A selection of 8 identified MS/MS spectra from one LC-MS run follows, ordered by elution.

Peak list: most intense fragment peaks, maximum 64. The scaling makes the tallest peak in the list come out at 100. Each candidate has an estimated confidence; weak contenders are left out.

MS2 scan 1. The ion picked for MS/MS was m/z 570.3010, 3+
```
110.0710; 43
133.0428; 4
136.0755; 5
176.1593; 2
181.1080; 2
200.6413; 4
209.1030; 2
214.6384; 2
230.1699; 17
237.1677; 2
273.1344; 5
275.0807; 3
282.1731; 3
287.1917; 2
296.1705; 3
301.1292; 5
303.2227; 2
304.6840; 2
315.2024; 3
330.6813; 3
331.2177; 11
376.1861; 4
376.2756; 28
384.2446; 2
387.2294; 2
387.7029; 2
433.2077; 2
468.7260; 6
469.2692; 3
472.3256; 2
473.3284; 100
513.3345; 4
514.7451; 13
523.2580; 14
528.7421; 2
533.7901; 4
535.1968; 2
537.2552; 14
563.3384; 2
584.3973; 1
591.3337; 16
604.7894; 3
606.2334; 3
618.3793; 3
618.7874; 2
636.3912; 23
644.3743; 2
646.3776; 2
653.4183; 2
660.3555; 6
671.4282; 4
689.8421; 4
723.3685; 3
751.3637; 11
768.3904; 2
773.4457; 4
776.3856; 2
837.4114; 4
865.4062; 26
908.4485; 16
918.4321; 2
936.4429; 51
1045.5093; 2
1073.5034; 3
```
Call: (tmt)-TPYC(cam)NAHYPK(tmt) - 99%
Annotated peaks: immonium H at 110.0710, immonium C(cam) at 133.0428, immonium Y at 136.0755, AH-CO internal at 181.1080, AH internal at 209.1030, cleaved tag at 230.1699, y2(2+) at 237.1677, HY-CO internal at 273.1344, C(cam)N internal at 275.0807, HY internal at 301.1292, a1 at 303.2227, b1 at 331.2177, y1 at 376.2756, y4(2+) at 387.2294, y2 at 473.3284, b7-NH3(2+) at 528.7421, PYC(cam)N internal at 535.1968, b7(2+) at 537.2552, a3 at 563.3384, b3 at 591.3337, PYC(cam)NA internal at 606.2334, y3-H2O at 618.3793, b8(2+) at 618.7874, y3 at 636.3912, y9(2+) at 689.8421, a4 at 723.3685, b4 at 751.3637, y4 at 773.4457, a5 at 837.4114, b5 at 865.4062, a6 at 908.4485, b6-H2O at 918.4321, b6 at 936.4429, a7 at 1045.5093, b7 at 1073.5034

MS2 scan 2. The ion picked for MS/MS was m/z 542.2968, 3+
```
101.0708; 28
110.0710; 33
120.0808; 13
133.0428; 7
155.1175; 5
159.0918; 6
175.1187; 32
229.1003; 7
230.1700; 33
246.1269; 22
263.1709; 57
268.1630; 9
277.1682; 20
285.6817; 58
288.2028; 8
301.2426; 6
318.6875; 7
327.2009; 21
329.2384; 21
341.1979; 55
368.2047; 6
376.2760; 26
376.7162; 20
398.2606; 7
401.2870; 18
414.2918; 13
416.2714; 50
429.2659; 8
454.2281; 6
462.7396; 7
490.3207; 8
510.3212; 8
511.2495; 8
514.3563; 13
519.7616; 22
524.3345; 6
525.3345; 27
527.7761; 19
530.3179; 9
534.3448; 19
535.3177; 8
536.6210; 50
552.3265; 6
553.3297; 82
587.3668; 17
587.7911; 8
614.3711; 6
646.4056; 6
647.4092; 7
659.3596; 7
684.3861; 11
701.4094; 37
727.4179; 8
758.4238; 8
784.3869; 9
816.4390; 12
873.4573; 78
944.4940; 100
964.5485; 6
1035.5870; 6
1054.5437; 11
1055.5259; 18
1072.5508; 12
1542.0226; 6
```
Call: (tmt)-VSHQAGDNWLIR - 99%
Annotated peaks: immonium Q at 101.0708, immonium H at 110.0710, immonium W at 159.0918, y1 at 175.1187, cleaved tag at 230.1700, b3-H2O(2+) at 268.1630, b3(2+) at 277.1682, y2 at 288.2028, a1 at 301.2426, b1 at 329.2384, b4(2+) at 341.1979, b5-NH3(2+) at 368.2047, b5(2+) at 376.7162, b2-H2O at 398.2606, y3 at 401.2870, b2 at 416.2714, b7-NH3(2+) at 454.2281, b7(2+) at 462.7396, b8-NH3(2+) at 511.2495, b8(2+) at 519.7616, a3 at 525.3345, y9-H2O(2+) at 527.7761, b3-H2O at 535.3177, parent-NH3(3+) at 536.6210, b3 at 553.3297, y4 at 587.3668, y5-NH3 at 684.3861, y5 at 701.4094, y6 at 816.4390, y7 at 873.4573, y8 at 944.4940, y9-H2O at 1054.5437, y9-NH3 at 1055.5259, y9 at 1072.5508

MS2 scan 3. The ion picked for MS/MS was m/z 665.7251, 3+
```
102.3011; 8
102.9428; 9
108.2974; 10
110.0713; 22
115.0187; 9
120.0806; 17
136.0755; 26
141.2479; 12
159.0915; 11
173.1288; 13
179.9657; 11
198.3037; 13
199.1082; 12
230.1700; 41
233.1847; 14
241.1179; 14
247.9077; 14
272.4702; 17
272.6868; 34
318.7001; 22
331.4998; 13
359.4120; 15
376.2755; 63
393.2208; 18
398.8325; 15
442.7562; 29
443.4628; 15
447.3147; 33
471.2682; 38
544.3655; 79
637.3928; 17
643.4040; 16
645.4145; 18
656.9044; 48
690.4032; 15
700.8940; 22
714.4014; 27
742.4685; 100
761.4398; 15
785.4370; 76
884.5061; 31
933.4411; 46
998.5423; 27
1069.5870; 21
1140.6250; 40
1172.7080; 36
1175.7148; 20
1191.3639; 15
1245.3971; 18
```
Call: (tmt)-QQEVAVGGAALPTPAK(tmt) - 99%
Annotated peaks: PT internal at 199.1082, cleaved tag at 230.1700, y3(2+) at 272.6868, y1 at 376.2755, y2 at 447.3147, y3 at 544.3655, y4 at 645.4145, b4 at 714.4014, y5 at 742.4685, b5 at 785.4370, b6 at 884.5061, b8 at 998.5423, b9 at 1069.5870, b10 at 1140.6250

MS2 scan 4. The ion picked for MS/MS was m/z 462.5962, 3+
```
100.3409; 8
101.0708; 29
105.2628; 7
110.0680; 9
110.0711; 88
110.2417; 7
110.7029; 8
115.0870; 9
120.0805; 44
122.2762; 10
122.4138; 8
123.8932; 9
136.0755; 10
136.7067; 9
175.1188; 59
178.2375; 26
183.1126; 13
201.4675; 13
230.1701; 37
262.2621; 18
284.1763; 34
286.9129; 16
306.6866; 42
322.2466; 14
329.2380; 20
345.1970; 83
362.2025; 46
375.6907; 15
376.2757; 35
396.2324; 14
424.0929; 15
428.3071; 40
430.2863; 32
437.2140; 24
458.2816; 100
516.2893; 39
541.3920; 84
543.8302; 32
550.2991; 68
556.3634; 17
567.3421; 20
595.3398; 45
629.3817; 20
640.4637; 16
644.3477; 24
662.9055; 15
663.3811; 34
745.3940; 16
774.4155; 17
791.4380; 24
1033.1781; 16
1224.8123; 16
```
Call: (tmt)-DIHQLIFDR - 99%
Annotated peaks: immonium Q at 101.0708, immonium H at 110.0711, immonium F at 120.0805, y1 at 175.1188, cleaved tag at 230.1701, b1 at 345.1970, b4(2+) at 362.2025, a2 at 430.2863, y3 at 437.2140, b2 at 458.2816, y4 at 550.2991, a3 at 567.3421, b3 at 595.3398, y5 at 663.3811, y6-NH3 at 774.4155, y6 at 791.4380
Probably co-isolated: (tmt)-VVLVTGAGGGLGR (3+), giving b2 at 428.3071, y6 at 516.2893, b3 at 541.3920, b4 at 640.4637, y8 at 644.3477, y9 at 745.3940

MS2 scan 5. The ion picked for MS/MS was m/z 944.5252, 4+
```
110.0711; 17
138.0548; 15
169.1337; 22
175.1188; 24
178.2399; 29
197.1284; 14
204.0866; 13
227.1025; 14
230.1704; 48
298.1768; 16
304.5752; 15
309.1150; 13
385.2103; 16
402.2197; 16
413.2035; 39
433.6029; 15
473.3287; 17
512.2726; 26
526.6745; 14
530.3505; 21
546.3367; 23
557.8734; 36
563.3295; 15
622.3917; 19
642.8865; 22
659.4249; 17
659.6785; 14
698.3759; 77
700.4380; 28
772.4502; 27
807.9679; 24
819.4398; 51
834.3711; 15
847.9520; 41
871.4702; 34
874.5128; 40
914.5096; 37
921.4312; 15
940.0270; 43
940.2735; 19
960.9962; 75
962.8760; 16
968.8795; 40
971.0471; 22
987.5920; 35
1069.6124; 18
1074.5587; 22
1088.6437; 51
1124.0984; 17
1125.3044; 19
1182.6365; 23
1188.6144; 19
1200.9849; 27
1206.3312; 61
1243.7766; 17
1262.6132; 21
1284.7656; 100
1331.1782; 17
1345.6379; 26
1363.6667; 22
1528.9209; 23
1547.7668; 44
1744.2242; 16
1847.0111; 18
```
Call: (tmt)-GDINIEGPRVDIEGPEINVEGVEGGLK(tmt)GPK(tmt) - 90%
Annotated peaks: cleaved tag at 230.1704, VEGV internal at 385.2103, b2 at 402.2197, y2 at 473.3287, y3 at 530.3505, y7(2+) at 557.8734, y8(2+) at 622.3917, b11(2+) at 698.3759, y10(2+) at 700.4380, b13(2+) at 819.4398, b14(2+) at 847.9520, b6 at 871.4702, parent-H2O(4+) at 940.0270, parent-NH3(4+) at 940.2735, b16(2+) at 960.9962, y24(3+) at 968.8795, y17(2+) at 1069.6124, b18(2+) at 1074.5587, b19(2+) at 1124.0984, y28(3+) at 1125.3044, b20(2+) at 1188.6144, y8 at 1243.7766, b23(2+) at 1331.1782, y11 at 1528.9209

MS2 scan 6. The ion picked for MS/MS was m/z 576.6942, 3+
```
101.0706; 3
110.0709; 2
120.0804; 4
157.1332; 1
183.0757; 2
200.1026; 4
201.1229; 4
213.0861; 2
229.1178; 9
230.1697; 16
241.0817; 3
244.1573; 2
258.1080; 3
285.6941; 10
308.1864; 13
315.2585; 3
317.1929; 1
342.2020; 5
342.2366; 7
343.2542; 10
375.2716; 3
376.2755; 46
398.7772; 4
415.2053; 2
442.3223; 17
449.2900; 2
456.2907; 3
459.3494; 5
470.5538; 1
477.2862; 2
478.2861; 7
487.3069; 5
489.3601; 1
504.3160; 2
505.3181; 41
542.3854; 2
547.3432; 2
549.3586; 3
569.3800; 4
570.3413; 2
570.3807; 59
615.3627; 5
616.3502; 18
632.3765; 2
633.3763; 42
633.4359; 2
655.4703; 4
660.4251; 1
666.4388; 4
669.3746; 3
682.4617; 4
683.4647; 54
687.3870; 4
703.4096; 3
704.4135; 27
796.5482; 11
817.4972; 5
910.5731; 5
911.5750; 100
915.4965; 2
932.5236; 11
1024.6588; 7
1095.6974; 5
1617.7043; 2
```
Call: (tmt)-LVQLLDLAQEK(tmt) - 99%
Annotated peaks: immonium Q at 101.0706, AQ internal at 200.1026, LD-CO internal at 201.1229, LD internal at 229.1178, cleaved tag at 230.1697, y2-H2O(2+) at 244.1573, QE internal at 258.1080, y3-H2O(2+) at 308.1864, a1 at 315.2585, y3(2+) at 317.1929, LLD internal at 342.2020, b1 at 343.2542, y1 at 376.2755, b2 at 442.3223, y2-H2O at 487.3069, y2 at 505.3181, a3 at 542.3854, b3 at 570.3807, y3-H2O at 615.3627, y3-NH3 at 616.3502, y3 at 633.3763, a4 at 655.4703, b4-NH3 at 666.4388, b4 at 683.4647, y4-NH3 at 687.3870, y4 at 704.4135, b5 at 796.5482, y5 at 817.4972, b6 at 911.5750, y6-NH3 at 915.4965, y6 at 932.5236, b7 at 1024.6588, b8 at 1095.6974

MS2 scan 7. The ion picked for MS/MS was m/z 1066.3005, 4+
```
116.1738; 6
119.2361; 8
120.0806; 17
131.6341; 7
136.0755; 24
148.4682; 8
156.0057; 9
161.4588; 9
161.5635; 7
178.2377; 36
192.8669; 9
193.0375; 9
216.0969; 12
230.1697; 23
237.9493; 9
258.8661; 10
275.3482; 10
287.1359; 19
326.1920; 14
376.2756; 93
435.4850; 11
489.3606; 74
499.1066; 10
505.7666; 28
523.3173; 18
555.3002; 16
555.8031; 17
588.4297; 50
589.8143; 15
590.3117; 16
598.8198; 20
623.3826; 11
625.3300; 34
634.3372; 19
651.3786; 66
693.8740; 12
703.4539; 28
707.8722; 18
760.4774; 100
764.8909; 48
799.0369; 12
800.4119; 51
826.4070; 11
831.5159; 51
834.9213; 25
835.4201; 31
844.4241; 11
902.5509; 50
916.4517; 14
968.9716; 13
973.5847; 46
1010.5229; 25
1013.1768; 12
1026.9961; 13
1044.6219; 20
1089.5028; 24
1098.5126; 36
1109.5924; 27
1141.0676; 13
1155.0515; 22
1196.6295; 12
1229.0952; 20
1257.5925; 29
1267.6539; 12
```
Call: (tmt)-GVHQPFDVSAFNASYSDSGLFGIYTISQAAAAGDVIK(tmt) - 99%
Annotated peaks: immonium F at 120.0806, immonium Y at 136.0755, SQ internal at 216.0969, cleaved tag at 230.1697, SQA internal at 287.1359, b4(2+) at 326.1920, y1 at 376.2756, y2 at 489.3606, b7(2+) at 505.7666, b3 at 523.3173, b8(2+) at 555.3002, b8(2+) iso1 at 555.8031, y3 at 588.4297, b9-H2O(2+) at 589.8143, b9-NH3(2+) at 590.3117, b9(2+) at 598.8198, a4 at 623.3826, b10-H2O(2+) at 625.3300, b10(2+) at 634.3372, b4 at 651.3786, y4 at 703.4539, b11(2+) at 707.8722, y5 at 760.4774, b12(2+) at 764.8909, b13(2+) at 800.4119, y6 at 831.5159, b14-H2O(2+) at 834.9213, b14-NH3(2+) at 835.4201, y7 at 902.5509, b15-H2O(2+) at 916.4517, b16(2+) at 968.9716, y8 at 973.5847, b7 at 1010.5229, y9 at 1044.6219, b19-H2O(2+) at 1089.5028, b19(2+) at 1098.5126, b8 at 1109.5924, b20(2+) at 1155.0515, b9 at 1196.6295, b10 at 1267.6539

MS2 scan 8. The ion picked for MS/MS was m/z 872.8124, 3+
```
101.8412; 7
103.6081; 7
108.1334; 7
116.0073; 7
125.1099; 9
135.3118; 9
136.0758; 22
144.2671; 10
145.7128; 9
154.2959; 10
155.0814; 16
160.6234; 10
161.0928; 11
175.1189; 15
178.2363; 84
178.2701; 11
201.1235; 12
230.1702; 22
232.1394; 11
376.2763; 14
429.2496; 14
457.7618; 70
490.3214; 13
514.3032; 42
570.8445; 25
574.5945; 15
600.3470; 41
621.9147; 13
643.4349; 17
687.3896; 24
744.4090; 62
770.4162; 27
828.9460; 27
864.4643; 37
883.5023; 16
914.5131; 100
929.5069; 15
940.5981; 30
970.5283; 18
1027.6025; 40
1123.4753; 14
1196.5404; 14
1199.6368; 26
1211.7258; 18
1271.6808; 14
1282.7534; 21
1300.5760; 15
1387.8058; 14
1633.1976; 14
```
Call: (tmt)-DLSAAGIGLLAAATQSLSM(ox)PASLGR - 90%
Annotated peaks: y1 at 175.1189, cleaved tag at 230.1702, y2 at 232.1394, y6 at 600.3470, b5 at 687.3896, b6 at 744.4090, y8-CH4SO at 770.4162, y9-CH4SO at 883.5023, b8 at 914.5131, y10-CH4SO at 970.5283, b9 at 1027.6025, y12-CH4SO at 1199.6368, b11 at 1211.7258, b12 at 1282.7534

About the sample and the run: The origin of the sample is Felis catus. Conditions of this sample: material: kidney medulla. The digestion used trypsin. The experiment used Orbitrap Fusion Lumos as its mass spectrometer.